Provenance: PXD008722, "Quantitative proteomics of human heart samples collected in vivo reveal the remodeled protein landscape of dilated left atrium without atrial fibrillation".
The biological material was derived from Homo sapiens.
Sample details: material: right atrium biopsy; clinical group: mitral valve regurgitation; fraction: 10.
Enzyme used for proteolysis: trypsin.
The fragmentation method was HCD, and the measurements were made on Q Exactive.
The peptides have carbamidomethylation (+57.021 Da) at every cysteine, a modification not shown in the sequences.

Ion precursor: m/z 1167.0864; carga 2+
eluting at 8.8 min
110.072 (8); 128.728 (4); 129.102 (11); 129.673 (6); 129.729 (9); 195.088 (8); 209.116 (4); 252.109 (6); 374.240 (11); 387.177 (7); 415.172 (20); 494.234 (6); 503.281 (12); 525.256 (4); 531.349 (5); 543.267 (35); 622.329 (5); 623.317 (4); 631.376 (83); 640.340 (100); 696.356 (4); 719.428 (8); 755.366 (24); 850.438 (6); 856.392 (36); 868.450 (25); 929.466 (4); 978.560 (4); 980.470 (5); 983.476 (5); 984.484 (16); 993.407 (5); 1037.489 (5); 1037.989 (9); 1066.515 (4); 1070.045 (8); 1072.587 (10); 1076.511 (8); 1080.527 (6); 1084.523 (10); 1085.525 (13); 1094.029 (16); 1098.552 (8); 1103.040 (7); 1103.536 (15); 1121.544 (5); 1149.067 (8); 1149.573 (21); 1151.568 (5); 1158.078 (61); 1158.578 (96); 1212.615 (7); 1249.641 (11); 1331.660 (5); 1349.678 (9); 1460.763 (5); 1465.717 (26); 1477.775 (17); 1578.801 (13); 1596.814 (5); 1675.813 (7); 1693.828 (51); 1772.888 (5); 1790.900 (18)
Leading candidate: HGGYKPTDKHKTDLN[+0.9840]HENLK (0.99)
Modified residues: deamidation on N15; Monoisotopic mass: 2332.1560 Da; Error: +1.0 ppm; Bond coverage: 17 of 19; Taxon: Homo sapiens; Neutral mass: 2332.158 Da
Ions assigned:
110.072 (8) = imm H; 128.728 (4) = n/a; 129.102 (11) = y1-H2O+; 129.673 (6) = n/a; 129.729 (9) = n/a; 195.088 (8) = b2+; 209.116 (4) = n/a; 252.109 (6) = b3+; 374.240 (11) = y3+; 387.177 (7) = a4+; 415.172 (20) = b4+; 494.234 (6) = int. HENL; 503.281 (12) = y4+; 525.256 (4) = b5-H2O+; 531.349 (5) = n/a; 543.267 (35) = b5+; 622.329 (5) = y5-H2O+; 623.317 (4) = y5-NH3+; 631.376 (83) = n/a; 640.340 (100) = y5+; 696.356 (4) = n/a; 719.428 (8) = n/a; 755.366 (24) = y6+; 850.438 (6) = y7-H2O+; 856.392 (36) = b8+; 868.450 (25) = y7+; 929.466 (4) = n/a; 978.560 (4) = n/a; 980.470 (5) = b17++; 983.476 (5) = y8+; 984.484 (16) = b9+; 993.407 (5) = n/a; 1037.489 (5) = b18++; 1037.989 (9) = b18++ 13C; 1066.515 (4) = y9-H2O+; 1070.045 (8) = y18++; 1072.587 (10) = n/a; 1076.511 (8) = n/a; 1080.527 (6) = n/a; 1084.523 (10) = y9+; 1085.525 (13) = b19-NH3++; 1094.029 (16) = b19++; 1098.552 (8) = y19++; 1103.040 (7) = n/a; 1103.536 (15) = b10-H2O+; 1121.544 (5) = b10+; 1149.067 (8) = n/a; 1149.573 (21) = n/a; 1151.568 (5) = n/a; 1158.078 (61) = prec-H2O++; 1158.578 (96) = prec-NH3++; 1212.615 (7) = y10+; 1249.641 (11) = b11+; 1331.660 (5) = y11-H2O+; 1349.678 (9) = y11+; 1460.763 (5) = n/a; 1465.717 (26) = b13+; 1477.775 (17) = y12+; 1578.801 (13) = b14+; 1596.814 (5) = n/a; 1675.813 (7) = b15-H2O+; 1693.828 (51) = b15+; 1772.888 (5) = y15-H2O+; 1790.900 (18) = y15+